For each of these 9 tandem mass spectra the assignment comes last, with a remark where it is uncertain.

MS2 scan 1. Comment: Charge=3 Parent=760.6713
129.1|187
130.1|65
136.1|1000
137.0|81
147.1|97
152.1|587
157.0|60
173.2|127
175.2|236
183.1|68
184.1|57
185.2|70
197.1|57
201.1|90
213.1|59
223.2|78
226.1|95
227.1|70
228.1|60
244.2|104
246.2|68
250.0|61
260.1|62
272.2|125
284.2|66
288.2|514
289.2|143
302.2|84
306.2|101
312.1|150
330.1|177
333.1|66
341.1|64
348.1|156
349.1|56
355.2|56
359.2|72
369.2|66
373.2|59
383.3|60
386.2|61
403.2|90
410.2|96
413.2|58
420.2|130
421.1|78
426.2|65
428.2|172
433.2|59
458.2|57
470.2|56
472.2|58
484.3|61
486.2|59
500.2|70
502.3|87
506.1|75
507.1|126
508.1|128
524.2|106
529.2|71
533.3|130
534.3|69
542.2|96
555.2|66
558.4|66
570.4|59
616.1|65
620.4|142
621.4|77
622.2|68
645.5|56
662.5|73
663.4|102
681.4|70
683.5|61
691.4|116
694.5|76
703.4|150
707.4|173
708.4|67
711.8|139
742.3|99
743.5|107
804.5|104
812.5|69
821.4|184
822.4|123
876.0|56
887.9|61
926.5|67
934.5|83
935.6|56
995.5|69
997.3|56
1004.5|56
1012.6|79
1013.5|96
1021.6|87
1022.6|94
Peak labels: -
Putative peptide: unknown

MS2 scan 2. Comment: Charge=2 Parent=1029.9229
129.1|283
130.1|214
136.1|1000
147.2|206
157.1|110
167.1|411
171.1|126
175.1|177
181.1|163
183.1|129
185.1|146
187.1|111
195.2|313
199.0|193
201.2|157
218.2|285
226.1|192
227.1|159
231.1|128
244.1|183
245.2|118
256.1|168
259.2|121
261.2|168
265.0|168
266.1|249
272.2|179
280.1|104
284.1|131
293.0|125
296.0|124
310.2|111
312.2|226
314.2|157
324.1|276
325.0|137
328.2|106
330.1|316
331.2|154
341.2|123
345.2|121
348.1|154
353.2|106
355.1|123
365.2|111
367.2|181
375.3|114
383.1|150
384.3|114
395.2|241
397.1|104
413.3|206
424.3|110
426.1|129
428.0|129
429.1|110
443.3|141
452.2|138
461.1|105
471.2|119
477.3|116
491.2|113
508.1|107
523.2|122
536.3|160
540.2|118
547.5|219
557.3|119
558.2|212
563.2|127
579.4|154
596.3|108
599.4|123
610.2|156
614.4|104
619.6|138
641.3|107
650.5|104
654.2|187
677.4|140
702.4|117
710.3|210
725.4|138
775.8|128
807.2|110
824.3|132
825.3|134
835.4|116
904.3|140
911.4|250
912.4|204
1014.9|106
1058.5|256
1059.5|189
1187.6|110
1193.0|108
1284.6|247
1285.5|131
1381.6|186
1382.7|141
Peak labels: y1 +K at 147.2; y2 +A at 218.2; y3 +I at 331.2; y5 +SE at 547.5; y6 +Y at 710.3; y7 +N at 824.3; y8 +S at 911.4; y9 +F at 1058.5; y10 +E at 1187.6; y11 +P at 1284.6; b2 +LS at 201.2; y1-H2O at 129.1; y3-NH3 at 314.2; y4-NH3 at 443.3; b2-H2O at 183.1; b3-H3PO4 at 284.1; b4-H3PO4 at 413.3; imm. Y at 136.1; y9 M+1 at 1059.5; y11 M+1 at 1285.5
Putative peptide: LST(ph)EPS(ph)PEFSNYSEIAK
Confidence in the match: 55%
Also possible: LS(ph)TEPS(ph)PEFSNYSEIAK (45%)
The doubt is over which residue is modified.

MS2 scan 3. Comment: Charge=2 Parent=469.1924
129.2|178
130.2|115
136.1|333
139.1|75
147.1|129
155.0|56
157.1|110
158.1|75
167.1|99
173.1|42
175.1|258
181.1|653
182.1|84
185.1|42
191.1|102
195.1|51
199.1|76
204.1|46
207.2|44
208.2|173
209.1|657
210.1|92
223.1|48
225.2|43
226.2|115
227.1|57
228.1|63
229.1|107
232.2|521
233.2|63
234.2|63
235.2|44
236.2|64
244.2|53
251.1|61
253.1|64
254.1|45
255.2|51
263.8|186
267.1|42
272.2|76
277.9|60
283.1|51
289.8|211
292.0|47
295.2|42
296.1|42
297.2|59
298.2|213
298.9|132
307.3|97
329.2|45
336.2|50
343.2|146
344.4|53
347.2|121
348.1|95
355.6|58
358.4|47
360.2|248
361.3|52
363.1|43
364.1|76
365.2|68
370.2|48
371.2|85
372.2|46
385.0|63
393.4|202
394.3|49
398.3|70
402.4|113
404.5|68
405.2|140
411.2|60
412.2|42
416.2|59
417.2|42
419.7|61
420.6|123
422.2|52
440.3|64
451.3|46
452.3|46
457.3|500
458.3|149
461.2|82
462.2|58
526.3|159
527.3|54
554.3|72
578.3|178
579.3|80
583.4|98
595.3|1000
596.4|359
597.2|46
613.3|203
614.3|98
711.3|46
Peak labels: y1 +R at 175.1; y2 +G at 232.2; y3 +Q at 360.2; y4 +P at 457.3; y4++ at 229.1; y6 +SS(ph) at 711.3; b5 at 578.3; y1-H2O at 157.1; y3-NH3 at 343.2; y4-NH3 at 440.3; y5-H3PO4 at 526.3; y6-H3PO4 at 613.3; y6-H3PO4++ at 307.3; b2-H2O at 209.1; b3-H2O at 296.1; a2 at 199.1; y3 M+1 at 361.3; y4 M+1 at 458.3; y5-H3PO4 M+1 at 527.3; b5 M+1 at 579.3; y6-H3PO4 M+1 at 614.3
Putative peptide: EPSS(ph)PQGR
Confidence in the match: 90%
Also possible: EPS(ph)SPQGR (10%)
The doubt is over which residue is modified.
Modifications: phosphorylation on S4 | Theoretical neutral mass: 936.3702 Da | Bonds covered: 5 of 7

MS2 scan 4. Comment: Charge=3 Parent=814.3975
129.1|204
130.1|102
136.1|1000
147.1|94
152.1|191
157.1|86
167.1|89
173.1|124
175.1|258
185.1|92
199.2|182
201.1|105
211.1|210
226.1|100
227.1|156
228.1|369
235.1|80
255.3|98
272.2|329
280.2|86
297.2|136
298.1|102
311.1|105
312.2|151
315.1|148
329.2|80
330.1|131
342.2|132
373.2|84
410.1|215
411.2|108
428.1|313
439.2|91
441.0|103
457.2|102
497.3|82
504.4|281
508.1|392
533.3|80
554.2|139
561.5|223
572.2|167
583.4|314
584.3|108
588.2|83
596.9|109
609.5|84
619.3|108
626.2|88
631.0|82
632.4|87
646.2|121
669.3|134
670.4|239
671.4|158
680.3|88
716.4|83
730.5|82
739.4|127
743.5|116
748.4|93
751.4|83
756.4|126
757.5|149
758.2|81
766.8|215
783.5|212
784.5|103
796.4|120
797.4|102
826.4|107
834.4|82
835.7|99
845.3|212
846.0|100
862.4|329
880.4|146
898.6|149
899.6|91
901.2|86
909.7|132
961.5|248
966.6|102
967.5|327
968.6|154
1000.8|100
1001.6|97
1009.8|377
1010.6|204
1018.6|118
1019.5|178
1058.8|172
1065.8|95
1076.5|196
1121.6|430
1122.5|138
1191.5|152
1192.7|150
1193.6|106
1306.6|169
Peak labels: y1 +R at 175.1; y2 +P at 272.2; y3 +T at 373.2; y5 +PL at 583.4; y6 +S at 670.4; y7 +I at 783.5; y8 +D at 898.6; y9++ +S(ph) at 533.3; b2 +VQ at 228.1; b3 +S at 315.1; b4 +L at 428.1; b2-NH3 at 211.1; b3-H2O at 297.2; y9-H3PO4 or b9-NH3 at 967.5; y5 M+1 at 584.3; y7 M+1 at 784.5; y8 M+1 at 899.6
Putative peptide: VQSLEGEKLS(ph)PKS(ph)DISPLTPR
Confidence in the match: 95%
Modifications: phosphorylation on S10 and phosphorylation on S13 | Theoretical neutral mass: 2440.1652 Da | Bonds covered: 11 of 20

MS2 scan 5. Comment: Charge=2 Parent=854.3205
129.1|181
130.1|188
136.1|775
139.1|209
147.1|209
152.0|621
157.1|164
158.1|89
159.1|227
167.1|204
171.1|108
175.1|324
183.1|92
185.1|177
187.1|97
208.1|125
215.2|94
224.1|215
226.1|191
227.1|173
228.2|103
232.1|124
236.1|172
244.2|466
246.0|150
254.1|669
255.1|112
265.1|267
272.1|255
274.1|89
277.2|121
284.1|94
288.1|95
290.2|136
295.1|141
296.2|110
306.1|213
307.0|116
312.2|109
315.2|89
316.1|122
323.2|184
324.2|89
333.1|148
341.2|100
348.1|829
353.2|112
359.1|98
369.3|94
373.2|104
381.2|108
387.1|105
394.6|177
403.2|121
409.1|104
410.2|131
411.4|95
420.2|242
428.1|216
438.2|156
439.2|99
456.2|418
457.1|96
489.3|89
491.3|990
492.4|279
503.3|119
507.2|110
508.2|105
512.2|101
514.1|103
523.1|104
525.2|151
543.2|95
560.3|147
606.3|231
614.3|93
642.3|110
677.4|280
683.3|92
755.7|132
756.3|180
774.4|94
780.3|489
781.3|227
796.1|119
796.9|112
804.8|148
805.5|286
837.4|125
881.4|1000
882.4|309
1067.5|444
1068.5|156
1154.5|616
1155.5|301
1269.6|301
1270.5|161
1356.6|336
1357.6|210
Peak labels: y1 +R at 175.1; y2 +G at 232.1; y3 +T at 333.1; y4 +S at 420.2; y5 +A at 491.3; y6 +D at 606.3; y7 +A at 677.4; y8 +C at 780.3; y9 +T at 881.4; y10 +W at 1067.5; y11 +S at 1154.5; y12 +D at 1269.6; y13 +S at 1356.6; b2 +S(ph)P at 265.1; b4 +SS at 439.2; y3-H2O at 315.2; y3-NH3 at 316.1; y4-NH3 at 403.2; b2-H3PO4 at 167.1; b3-H3PO4 at 254.1; b4-H3PO4 at 341.2; b5-H3PO4 at 456.2; b6-H3PO4 at 543.2; precursor-H3PO4++ at 805.5; imm. W at 159.1; b5-H3PO4 M+1 at 457.1; y5 M+1 at 492.4; y8 M+1 at 781.3; y9 M+1 at 882.4; y10 M+1 at 1068.5; y11 M+1 at 1155.5; y12 M+1 at 1270.5; y13 M+1 at 1357.6
Putative peptide: S(ph)PSSDSWTCADASTGR
Confidence in the match: 40%
Also possible: SPSS(ph)DSWTCADASTGR (30%); SPS(ph)SDSWTCADASTGR (25%)
The doubt is over which residue is modified.

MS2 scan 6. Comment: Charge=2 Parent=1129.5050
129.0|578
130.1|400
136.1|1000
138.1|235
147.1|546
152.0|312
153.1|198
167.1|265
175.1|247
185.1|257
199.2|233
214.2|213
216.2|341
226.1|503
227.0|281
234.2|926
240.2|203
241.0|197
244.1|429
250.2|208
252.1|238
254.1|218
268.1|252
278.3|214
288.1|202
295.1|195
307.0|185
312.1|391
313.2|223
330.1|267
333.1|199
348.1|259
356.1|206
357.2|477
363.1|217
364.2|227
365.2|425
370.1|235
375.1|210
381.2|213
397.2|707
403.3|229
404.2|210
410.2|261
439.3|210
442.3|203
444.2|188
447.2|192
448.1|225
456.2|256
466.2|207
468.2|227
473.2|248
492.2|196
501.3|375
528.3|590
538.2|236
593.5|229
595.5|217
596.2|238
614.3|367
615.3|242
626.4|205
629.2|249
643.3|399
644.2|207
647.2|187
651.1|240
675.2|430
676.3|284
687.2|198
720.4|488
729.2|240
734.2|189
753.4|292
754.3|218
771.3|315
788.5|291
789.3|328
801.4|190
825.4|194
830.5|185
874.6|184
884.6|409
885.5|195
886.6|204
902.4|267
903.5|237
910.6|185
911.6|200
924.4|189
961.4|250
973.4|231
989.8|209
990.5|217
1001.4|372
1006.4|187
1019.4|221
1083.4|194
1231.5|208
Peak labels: -
Putative peptide: unidentified

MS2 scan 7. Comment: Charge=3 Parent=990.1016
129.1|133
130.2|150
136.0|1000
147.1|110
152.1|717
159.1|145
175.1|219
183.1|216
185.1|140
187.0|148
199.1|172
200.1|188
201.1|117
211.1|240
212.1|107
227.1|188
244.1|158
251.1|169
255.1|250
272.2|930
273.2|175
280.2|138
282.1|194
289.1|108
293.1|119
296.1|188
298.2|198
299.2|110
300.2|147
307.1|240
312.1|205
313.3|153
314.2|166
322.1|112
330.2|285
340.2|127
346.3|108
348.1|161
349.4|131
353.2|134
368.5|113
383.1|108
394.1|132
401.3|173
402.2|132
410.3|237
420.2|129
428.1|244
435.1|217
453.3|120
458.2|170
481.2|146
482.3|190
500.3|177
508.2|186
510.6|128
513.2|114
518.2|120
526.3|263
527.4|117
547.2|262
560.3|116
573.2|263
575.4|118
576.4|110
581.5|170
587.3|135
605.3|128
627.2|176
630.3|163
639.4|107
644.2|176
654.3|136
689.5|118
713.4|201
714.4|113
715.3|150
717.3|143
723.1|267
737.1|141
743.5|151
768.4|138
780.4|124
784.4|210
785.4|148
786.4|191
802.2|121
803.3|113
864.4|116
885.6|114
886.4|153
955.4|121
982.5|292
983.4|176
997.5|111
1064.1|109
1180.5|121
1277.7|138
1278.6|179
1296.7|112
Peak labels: -
Putative peptide: no reliable match

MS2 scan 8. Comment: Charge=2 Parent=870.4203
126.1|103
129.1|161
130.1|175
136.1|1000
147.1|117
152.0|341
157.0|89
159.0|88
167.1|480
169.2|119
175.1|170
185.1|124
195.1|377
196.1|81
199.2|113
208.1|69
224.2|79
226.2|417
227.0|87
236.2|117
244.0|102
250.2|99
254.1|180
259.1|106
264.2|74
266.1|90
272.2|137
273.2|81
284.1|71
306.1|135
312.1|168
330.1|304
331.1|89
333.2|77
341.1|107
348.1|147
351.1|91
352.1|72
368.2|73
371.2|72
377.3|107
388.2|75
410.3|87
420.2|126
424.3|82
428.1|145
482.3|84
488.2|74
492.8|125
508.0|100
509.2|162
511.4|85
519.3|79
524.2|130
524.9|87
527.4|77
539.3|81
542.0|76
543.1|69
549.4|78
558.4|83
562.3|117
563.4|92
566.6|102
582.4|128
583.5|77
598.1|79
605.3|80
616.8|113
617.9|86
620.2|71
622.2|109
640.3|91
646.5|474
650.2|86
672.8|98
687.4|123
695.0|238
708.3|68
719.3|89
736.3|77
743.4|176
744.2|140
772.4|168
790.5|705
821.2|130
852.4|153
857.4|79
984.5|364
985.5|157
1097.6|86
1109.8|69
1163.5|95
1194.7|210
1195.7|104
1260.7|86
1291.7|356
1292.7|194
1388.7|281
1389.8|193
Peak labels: y1 +K at 147.1; y5 at 558.4; y6 +E at 687.4; y9 +PAE at 984.5; y9++ at 492.8; y10 +L at 1097.6; y10++ at 549.4; y11 +P at 1194.7; y11++ at 598.1; y12 +P at 1291.7; y12++ at 646.5; y13 +P at 1388.7; y13++ at 695.0; y1-H2O at 129.1; y1-NH3 at 130.1; b2-H3PO4 at 157.0; b3-H3PO4 at 254.1; b4-H3PO4 at 351.1; y9 M+1 at 985.5; y11 M+1 at 1195.7; y12 M+1 at 1292.7; y13 M+1 at 1389.8
Putative peptide: SS(ph)PPPPLPAEERPGTK
Confidence in the match: 85%
Also possible: S(ph)SPPPPLPAEERPGTK (15%)
The doubt is over which residue is modified.
Modifications: phosphorylation on S2 | Theoretical neutral mass: 1738.8291 Da | Bonds covered: 8 of 15

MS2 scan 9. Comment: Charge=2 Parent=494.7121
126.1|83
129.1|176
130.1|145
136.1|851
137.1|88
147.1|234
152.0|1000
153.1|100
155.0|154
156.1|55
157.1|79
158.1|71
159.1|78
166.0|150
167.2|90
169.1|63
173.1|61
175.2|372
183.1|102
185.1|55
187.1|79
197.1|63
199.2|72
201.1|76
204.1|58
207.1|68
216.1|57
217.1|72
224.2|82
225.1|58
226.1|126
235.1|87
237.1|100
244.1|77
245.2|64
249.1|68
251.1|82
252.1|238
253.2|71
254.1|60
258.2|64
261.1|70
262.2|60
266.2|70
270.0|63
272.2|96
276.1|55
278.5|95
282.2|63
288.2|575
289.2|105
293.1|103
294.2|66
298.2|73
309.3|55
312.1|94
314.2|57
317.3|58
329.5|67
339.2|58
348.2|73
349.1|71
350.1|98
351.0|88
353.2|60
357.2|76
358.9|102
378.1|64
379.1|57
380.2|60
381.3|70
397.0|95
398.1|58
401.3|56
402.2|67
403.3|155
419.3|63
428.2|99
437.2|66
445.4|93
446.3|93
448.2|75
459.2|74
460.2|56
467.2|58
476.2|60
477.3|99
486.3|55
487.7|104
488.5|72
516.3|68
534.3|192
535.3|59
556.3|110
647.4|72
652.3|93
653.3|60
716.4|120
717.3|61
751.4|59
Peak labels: y2 +IR at 288.2; y3 +D at 403.3; y4 +M at 534.3; y5 +L at 647.4; y4-H2O at 516.3; b3-H3PO4 at 244.1; b4-H3PO4 at 357.2; b4-H2O at 437.2; a2 at 147.1; a3 at 314.2; y1 or b2 at 175.2; y6-H3PO4 or b7-H3PO4 at 716.4; y4 M+1 at 535.3
Putative peptide: SSS(ph)LMDIR
Confidence in the match: 50%
Also possible: SS(ph)SLMDIR (30%); S(ph)SSLMDIR (15%)
The doubt is over which residue is modified.

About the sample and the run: The sample derives from Mus musculus. Data were collected on Orbitrap Fusion Lumos. Fragments were measured at unit resolution, so match them within 0.5 m/z.